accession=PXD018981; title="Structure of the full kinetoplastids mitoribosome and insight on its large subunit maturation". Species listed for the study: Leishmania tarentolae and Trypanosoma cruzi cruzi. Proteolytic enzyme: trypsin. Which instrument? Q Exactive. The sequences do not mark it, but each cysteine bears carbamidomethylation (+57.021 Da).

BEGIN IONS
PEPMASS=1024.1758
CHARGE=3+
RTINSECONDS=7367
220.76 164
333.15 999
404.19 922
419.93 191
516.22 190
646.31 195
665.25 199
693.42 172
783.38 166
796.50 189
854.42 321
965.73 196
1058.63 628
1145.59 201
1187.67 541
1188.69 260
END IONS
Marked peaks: y9 at 1058.63; y10 +E at 1187.67; b3 +NAF at 333.15; b4 +A at 404.19; b6 +LE at 646.31; b7 +H at 783.38; b8 +A at 854.42
Call: NAFALEHASQFHRGDSDEPYIIGLVQR (0.90)
PTMs: none
Elemental formula: C136H204N40O42
Calculated mass: 3069.5057 Da
Intensity explained: 68%
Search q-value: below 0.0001